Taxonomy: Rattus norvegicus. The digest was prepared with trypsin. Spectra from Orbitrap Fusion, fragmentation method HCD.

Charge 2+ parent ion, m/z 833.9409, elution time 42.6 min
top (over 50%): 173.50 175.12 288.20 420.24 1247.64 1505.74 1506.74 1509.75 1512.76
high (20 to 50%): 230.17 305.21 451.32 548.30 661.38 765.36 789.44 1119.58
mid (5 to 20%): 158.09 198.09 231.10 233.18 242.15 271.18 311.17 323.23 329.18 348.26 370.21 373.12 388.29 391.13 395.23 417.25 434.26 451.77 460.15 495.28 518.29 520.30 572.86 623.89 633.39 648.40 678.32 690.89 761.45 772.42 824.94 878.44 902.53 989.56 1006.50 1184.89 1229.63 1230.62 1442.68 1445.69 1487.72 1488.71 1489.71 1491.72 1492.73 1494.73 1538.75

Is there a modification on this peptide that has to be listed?
Yes, the following: a TMTpro tag on the N-terminus and carbamidomethylation on C7.

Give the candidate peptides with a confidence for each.
(tmtpro)-DQLQLSC(cam)TELR
Confidence in the match: very high, 99%

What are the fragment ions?
mz,ion
288.20,y2
1247.64,y10
175.12,y1
420.24,b1
548.30,b2
789.44,b4
305.21,tag ion
765.36,y6
661.38,b3
1119.58,y9
158.09,y1-17
271.18,y2-17
1229.63,y10-18
902.53,b5
1230.62,y10-17
518.29,y4
242.15,internal QL
989.56,b6
1006.50,y8
878.44,y7
678.32,y5
633.39,a3
370.21,internal QLQ
417.25,y3
824.94,precursor-18^2+
311.17,internal QLS-18
761.45,a4
231.10,internal TE
520.30,a2
373.12,internal C(cam)TE-18
772.42,b4-17
329.18,internal QLS
391.13,internal C(cam)TE

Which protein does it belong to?
Sperm antigen with calponin homology and coiled-coil domains 1 (Specc1, A0A0G2K5D7), residues 592 to 602.

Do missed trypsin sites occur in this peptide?
No, none.